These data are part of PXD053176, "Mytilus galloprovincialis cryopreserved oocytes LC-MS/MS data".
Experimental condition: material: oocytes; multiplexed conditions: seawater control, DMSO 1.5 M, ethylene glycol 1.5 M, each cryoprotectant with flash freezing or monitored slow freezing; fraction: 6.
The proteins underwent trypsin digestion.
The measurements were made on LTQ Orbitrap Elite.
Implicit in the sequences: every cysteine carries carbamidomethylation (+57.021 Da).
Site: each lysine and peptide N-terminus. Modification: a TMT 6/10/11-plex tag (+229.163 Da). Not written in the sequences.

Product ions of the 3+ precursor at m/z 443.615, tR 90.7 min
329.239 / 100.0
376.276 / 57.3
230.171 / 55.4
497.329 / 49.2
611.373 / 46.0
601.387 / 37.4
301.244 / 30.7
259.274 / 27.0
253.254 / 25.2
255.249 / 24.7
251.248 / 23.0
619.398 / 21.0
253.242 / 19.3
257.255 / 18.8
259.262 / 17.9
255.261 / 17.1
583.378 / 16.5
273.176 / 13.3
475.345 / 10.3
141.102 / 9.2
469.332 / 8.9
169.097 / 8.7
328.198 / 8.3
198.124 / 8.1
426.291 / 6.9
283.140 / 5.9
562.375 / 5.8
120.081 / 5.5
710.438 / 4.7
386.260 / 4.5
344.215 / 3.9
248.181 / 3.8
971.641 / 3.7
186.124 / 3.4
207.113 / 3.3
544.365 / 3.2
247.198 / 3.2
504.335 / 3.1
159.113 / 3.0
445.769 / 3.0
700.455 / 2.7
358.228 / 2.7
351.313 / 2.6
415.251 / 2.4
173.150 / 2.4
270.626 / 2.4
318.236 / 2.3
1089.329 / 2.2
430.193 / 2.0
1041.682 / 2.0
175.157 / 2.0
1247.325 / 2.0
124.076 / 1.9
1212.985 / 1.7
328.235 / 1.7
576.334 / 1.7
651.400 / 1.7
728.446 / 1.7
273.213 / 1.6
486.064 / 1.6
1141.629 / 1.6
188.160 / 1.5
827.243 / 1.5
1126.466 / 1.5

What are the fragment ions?
141.102 [int. PA-CO], 169.097 [int. PA], 230.171 [whole tag], 273.176 [y3-NH3 2+], 283.140 [int. PAN], 301.244 [a1], 329.239 [b1], 376.276 [y1], 426.291 [b2], 469.332 [a3], 475.345 [y2], 497.329 [b3], 544.365 [y3-H2O], 562.375 [y3], 583.378 [a4], 601.387 [y4-H2O], 611.373 [b4], 619.398 [y4], 700.455 [y5-H2O], 710.438 [b5]

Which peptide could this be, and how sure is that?
VPANVGSVK
How sure: almost certain

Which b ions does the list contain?
b1, b2, b3, b4 and b5.

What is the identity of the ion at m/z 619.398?
The annotation at m/z 619.398 is y4, which stands for the last 4 residues (GSVK), charge 1+.

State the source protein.
Granulins domain-containing protein (MGAL_10B073416, A0A8B6EV71), residues 510 to 518; the same sequence is also encoded elsewhere (other genes: 3).

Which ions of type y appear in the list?
y1, y2, y3 and y4.